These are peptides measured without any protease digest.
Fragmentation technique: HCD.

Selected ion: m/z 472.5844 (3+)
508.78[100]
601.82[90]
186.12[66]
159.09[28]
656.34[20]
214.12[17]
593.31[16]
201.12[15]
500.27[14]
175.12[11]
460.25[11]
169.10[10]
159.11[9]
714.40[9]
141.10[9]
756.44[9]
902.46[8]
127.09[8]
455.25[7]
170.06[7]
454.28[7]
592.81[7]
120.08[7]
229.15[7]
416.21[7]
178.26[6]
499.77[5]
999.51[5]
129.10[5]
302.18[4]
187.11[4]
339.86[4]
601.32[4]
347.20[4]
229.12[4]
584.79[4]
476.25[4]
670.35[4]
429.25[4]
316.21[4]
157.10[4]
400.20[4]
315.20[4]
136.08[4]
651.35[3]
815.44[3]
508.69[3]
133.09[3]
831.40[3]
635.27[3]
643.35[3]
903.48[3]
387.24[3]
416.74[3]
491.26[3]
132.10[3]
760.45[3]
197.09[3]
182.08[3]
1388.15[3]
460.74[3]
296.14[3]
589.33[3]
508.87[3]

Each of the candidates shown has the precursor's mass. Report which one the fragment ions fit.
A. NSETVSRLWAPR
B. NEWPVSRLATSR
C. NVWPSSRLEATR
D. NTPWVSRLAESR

Choice C, NVWPSSRLEATR. Matched b and y ions stand at 2 for A, 2 for B, 11 for C and 2 for D.

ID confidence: 0.99
Labelled peaks:
* 159.09 = imm W
* 175.12 = y1
* 186.12 = a2
* 197.09 = b2-17
* 214.12 = b2
* 347.20 = y3
* 400.20 = b3
* 416.74 = y7^2
* 460.25 = y8^2
* 476.25 = y4
* 499.77 = y9-18^2
* 500.27 = y9-17^2
* 508.78 = y9^2
* 589.33 = y5
* 592.81 = y10-18^2
* 593.31 = y10-17^2
* 601.82 = y10^2
* 651.35 = y11^2
* 670.35 = internal PSSRLE
* 815.44 = y7-17
* 902.46 = y8-17
* 999.51 = y9-17